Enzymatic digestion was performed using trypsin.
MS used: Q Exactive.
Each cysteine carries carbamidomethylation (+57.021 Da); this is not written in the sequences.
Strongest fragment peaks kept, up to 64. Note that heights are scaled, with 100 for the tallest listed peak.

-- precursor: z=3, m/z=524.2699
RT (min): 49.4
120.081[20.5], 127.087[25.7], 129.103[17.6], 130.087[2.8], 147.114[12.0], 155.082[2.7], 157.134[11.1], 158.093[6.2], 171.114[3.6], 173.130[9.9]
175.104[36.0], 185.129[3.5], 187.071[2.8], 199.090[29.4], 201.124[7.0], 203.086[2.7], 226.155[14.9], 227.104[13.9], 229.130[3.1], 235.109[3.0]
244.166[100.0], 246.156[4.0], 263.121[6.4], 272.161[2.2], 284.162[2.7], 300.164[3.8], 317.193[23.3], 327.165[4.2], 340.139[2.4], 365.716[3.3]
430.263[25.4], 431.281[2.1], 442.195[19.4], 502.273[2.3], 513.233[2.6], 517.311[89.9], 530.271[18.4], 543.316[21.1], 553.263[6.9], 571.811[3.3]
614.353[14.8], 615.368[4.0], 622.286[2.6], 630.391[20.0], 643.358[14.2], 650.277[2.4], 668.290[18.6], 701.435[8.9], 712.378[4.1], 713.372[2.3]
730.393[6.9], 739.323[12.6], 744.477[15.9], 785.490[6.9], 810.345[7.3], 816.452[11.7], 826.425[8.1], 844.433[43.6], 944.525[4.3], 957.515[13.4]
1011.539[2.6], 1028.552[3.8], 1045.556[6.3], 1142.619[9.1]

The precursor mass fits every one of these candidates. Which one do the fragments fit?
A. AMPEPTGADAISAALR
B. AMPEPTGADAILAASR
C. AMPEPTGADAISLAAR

Select C (AMPEPTGADAISLAAR). Compare the matched b and y ions: 9 for A, 9 for B and 11 for C.

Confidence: 99%
Identified fragments: {"517.311": "y5", "317.193": "y3", "630.391": "y6", "442.195": "int. PTGAD", "816.452": "y8", "1142.619": "y12", "701.435": "y7", "553.263": "int. PEPTGA", "1045.556": "y11", "158.093": "y1-NH3", "944.525": "y10", "327.165": "int. PTGA", "246.156": "y2", "300.164": "y3-NH3", "1028.552": "y11-NH3", "571.811": "y12²⁺", "229.130": "y2-NH3", "203.086": "b2", "513.233": "int. PTGADA", "272.161": "int. AIS"}